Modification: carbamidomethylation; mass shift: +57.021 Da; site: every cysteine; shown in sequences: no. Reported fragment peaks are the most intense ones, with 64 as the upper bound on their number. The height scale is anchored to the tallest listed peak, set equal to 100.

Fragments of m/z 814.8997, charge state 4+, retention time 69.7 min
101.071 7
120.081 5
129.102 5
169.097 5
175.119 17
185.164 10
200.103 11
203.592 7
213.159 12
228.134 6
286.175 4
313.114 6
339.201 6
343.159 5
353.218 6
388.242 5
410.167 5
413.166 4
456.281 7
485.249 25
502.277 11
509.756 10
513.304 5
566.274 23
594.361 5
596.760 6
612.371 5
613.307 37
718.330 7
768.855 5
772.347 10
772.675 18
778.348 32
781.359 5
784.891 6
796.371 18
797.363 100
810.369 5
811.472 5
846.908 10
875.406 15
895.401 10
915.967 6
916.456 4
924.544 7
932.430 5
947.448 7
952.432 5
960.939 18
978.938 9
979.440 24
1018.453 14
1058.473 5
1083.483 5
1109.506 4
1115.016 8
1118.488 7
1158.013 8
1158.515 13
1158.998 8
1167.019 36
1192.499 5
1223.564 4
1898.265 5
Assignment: LATAVGVAQLPAEDGNGVGTSASGDAAQGSTDGRR 99%
PTMs: none
Molecular formula: C131H218N44O53
Precursor neutral mass: 3255.570 Da
Residues the ladder does not order: L1-T3, A4-V5, A8-Q9, A12-E13, S21-D25, A26-D32, G33-R34
Identified fragments:
101.071 7 immonium Q
120.081 5 unassigned
129.102 5 unassigned
169.097 5 int PA
175.119 17 y1
185.164 10 unassigned
200.103 11 int AQ
203.592 7 unassigned
213.159 12 unassigned
228.134 6 int AVG
286.175 4 b3
313.114 6 unassigned
339.201 6 b4-H2O
343.159 5 unassigned
353.218 6 unassigned
388.242 5 y3
410.167 5 unassigned
413.166 4 int PAED
456.281 7 b5
485.249 25 unassigned
502.277 11 unassigned
509.756 10 y10++
513.304 5 b6
566.274 23 unassigned
594.361 5 b7-H2O
596.760 6 unassigned
612.371 5 b7
613.307 37 unassigned
718.330 7 y15++
768.855 5 y16++
772.347 10 unassigned
772.675 18 unassigned
778.348 32 y25+++
781.359 5 unassigned
784.891 6 unassigned
796.371 18 unassigned
797.363 100 y17++
810.369 5 unassigned
811.472 5 b9
846.908 10 y18++
875.406 15 y19++
895.401 10 unassigned
915.967 6 unassigned
916.456 4 unassigned
924.544 7 b10
932.430 5 y20++
947.448 7 unassigned
952.432 5 y21-NH3++
960.939 18 y21++
978.938 9 unassigned
979.440 24 unassigned
1018.453 14 y22++
1058.473 5 unassigned
1083.483 5 unassigned
1109.506 4 unassigned
1115.016 8 unassigned
1118.488 7 y24++
1158.013 8 y25-H2O++
1158.515 13 y25-NH3++
1158.998 8 unassigned
1167.019 36 y25++
1192.499 5 unassigned
1223.564 4 y26++
1898.265 5 unassigned

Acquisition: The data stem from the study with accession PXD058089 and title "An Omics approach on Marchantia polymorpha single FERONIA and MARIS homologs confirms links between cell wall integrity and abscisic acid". Species sampled: Marchantia polymorpha. The proteins were cleaved with trypsin. Instrument and fragmentation method: Q Exactive Plus, HCD.